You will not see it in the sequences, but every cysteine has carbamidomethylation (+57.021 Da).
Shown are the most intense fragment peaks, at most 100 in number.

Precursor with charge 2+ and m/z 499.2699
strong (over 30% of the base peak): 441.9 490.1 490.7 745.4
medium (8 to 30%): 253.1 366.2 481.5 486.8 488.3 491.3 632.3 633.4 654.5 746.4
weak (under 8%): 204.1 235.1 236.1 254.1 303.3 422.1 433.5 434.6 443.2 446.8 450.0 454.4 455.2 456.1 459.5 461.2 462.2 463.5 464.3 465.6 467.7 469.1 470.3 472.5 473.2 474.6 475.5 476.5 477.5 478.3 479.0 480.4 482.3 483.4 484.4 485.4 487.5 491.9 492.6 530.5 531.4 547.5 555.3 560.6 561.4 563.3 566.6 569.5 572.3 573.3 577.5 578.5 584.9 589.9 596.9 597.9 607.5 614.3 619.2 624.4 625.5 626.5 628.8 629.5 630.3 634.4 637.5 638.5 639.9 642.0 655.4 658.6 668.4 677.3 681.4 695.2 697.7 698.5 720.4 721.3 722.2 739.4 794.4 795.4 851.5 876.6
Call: DHIESLVGK (0.99)
Modified residues: none
Molecular formula: C43H72N12O15
Monoisotopic mass: 996.5240 Da
Precursor mass error: +1.2 ppm
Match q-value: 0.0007
Measured neutral mass: 996.525 Da
Order not shown by the fragments: E4-L6
Fragment assignments: 490.1 -> precursor-H2O++, 745.4 -> y7, 441.9 -> y8++, 253.1 -> b2, 632.3 -> y6, 366.2 -> b3, 746.4 -> y7 M+1, 633.4 -> y6 M+1, 794.4 -> b7, 677.3 -> b6-H2O, 204.1 -> y2, 303.3 -> y3, 851.5 -> b8, 795.4 -> b7 M+1, 235.1 -> b2-H2O, 614.3 -> y6-H2O

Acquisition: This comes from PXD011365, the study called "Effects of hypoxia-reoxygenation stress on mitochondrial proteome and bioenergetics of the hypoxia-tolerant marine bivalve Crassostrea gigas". The sample derives from Magallana gigas. Sample details: material: gill mitochondria; extract: phosphoprotein-enriched mitochondrial proteins. The digest was prepared with trypsin. MS2 resolution: low (0.5 m/z tolerance).